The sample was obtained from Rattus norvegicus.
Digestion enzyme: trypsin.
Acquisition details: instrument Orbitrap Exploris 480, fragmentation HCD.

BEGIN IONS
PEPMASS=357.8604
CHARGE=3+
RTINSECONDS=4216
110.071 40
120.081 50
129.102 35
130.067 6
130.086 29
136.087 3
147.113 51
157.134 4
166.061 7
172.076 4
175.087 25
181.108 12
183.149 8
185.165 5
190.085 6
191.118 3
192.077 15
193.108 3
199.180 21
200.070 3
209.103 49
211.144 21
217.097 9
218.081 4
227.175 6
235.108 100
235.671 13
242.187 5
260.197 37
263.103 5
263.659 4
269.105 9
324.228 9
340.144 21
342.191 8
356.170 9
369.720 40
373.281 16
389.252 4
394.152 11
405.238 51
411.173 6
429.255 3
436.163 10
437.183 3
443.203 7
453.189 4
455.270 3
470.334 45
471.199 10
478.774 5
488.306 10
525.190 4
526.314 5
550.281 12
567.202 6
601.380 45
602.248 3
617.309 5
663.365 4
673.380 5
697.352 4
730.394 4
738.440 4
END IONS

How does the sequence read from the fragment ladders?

The precursor has m/z 357.8604 and charge 3+, which gives a neutral mass of 1070.559 Da.

y series read C-terminus first; origin at water plus a proton (19.018):
y1 147.113: +128.095 = K
y2 260.197: +113.084 = L/I
y3 373.281: +113.084 = L/I
y4 470.334: +97.053 = P
y5 601.380: +131.046 = M
y6 738.440: +137.060 = H
Subtract the last y ion from the whole peptide (MH+): 333.13 = a gap that fits M(+15.99) + W (order open)

b ions in order from the N-terminus, measured from a proton (1.007):
b2 263.103: +262.096 = a gap that fits C(+45.99) + L/I, or D + F, or M + M (order open)
b4 471.199: +208.096 = a gap that fits A + H (order open)

Given the precursor mass, the b ion at 263.103 and the y ion at 738.440 break bonds that are 71.03 apart: A

Sequence with mass gaps: <gap 262.096>AHMPLLK. I and L are not distinguished.

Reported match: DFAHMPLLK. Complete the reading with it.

The gap of 262.096 is DF, calculated 262.095.
Calculated mass 1070.558 Da; observed 1070.559 Da.

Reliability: near certain
Ion assignments: 147.113 [y1], 260.197 [y2], 373.281 [y3], 470.334 [y4], 235.671 [y4^2], 601.380 [y5], 738.440 [y6], 369.720 [y6^2], 405.238 [y7^2], 478.774 [y8^2], 263.103 [b2], 471.199 [b4], 129.102 [y1-H2O], 130.086 [y1-NH3], 242.187 [y2-H2O], 453.189 [b4-H2O], 235.108 [a2], 443.203 [a4], 181.108 [int AH-CO], 183.149 [int PL-CO], 199.180 [int LL-CO], 209.103 [int AH], 211.144 [int PL], 227.175 [int LL], 269.105 [int HM], 324.228 [int PLL], 340.144 [int AHM], 356.170 [int FAH], 455.270 [int MPLL], 110.071 [immonium H], 120.081 [immonium F]